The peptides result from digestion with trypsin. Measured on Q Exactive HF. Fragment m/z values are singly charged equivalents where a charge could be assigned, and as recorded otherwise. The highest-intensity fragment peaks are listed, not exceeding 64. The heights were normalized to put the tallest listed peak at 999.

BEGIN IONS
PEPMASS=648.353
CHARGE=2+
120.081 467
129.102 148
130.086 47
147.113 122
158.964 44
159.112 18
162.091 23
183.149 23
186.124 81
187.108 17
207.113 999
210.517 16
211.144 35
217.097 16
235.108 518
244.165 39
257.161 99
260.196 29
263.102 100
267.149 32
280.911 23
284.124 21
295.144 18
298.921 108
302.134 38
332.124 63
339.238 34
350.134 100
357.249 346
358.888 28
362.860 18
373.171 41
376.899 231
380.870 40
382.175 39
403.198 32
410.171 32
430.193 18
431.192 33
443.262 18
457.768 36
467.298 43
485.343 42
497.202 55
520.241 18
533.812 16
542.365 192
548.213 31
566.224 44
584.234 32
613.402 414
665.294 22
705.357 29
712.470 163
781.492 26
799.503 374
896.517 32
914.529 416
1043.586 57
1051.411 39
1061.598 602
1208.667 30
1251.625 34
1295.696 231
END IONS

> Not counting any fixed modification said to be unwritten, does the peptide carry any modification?
No modification to report.

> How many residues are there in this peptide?
Its length is 12 residues.

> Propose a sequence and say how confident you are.
* SFFDSVAGKPLK [near certain, 99%]

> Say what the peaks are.
207.11 a2 | 1061.60 y10 | 235.11 b2 | 120.08 immonium F | 914.53 y9 | 613.40 y6 | 799.50 y8 | 357.25 y3 | 1295.70 precursor | 542.37 y5 | 712.47 y7 | 129.10 y1-H2O | 147.11 y1 | 263.10 int. FD | 350.13 int. FDS | 257.16 int. AGK | 186.12 int. GK | 332.12 int. FDS-H2O | 1043.59 y10-H2O | 497.20 b4 | 130.09 y1-NH3 | 566.22 b5-H2O | 485.34 y4 | 373.17 int. DSVA | 382.18 b3 | 302.13 int. DSV | 457.77 y9++ | 211.14 int. PL | 339.24 y3-H2O | 584.23 b5 | 410.17 int. FFD | 267.15 int. FF-CO | 896.52 y9-H2O | 1208.67 y11 | 260.20 y2 | 781.49 y8-H2O | 183.15 int. PL-CO | 665.29 b6-H2O | 284.12 int. DSV-H2O | 159.11 int. SV-CO | 295.14 int. FF | 187.11 int. SV | 217.10 b2-H2O

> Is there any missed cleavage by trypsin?
None were missed.

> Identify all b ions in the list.
b2, b3, b4 and b5.